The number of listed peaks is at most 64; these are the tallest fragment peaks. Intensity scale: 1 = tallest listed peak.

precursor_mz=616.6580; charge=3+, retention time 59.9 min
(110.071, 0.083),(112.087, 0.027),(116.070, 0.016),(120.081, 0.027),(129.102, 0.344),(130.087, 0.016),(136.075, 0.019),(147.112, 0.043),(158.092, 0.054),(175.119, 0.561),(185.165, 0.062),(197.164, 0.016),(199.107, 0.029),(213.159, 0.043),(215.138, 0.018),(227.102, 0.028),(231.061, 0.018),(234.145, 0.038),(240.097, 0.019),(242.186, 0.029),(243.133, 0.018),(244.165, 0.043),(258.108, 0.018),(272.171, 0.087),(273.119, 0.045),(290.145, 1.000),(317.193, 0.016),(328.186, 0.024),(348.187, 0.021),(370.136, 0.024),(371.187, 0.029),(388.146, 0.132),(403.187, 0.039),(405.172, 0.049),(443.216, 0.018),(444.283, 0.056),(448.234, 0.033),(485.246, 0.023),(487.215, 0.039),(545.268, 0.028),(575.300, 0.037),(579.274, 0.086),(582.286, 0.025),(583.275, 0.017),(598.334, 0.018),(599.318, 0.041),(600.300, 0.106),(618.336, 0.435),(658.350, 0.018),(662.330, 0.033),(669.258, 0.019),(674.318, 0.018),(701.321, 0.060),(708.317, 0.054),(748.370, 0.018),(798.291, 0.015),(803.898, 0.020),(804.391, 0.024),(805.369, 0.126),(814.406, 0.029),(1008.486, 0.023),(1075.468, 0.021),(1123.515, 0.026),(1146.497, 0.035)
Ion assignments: 147.11 y1, 234.15 y2, 348.19 y3, 485.25 y4, 701.32 y6, 814.41 y7, 1008.49 y9, 1123.52 y10, 803.90 y14 2+, 242.19 b2, 129.10 y1-H2O, 130.09 y1-NH3, 674.32 y12-NH3 2+, 110.07 H immonium
Top candidate: LKLEQIDGHISEHNSK (highly likely)
Chemical formula: C79H130N24O27 | Error: -0.8 ppm | Matched intensity: 17% | Backbone bonds with an ion: 9 of 15 | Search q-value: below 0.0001 | Source protein: Structural maintenance of chromosomes protein 4 (Smc4, Q8CG47) | Organism: Mus musculus | Measured neutral mass: 1846.952 Da
Further peaks fit a co-eluting peptide: QYHEQEETPEMMAAR, charge 3, m/z 617.27; its peaks: 175.12 y1, 317.19 y3, 448.23 y4, 579.27 y5, 708.32 y6, 805.37 y7

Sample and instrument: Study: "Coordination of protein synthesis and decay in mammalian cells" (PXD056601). The sample derives from Mus musculus. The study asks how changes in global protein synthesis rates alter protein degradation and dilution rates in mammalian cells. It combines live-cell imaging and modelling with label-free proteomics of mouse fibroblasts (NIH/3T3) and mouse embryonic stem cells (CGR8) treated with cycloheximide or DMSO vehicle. The peptides result from digestion with trypsin. These are HCD spectra acquired on Orbitrap Exploris 480.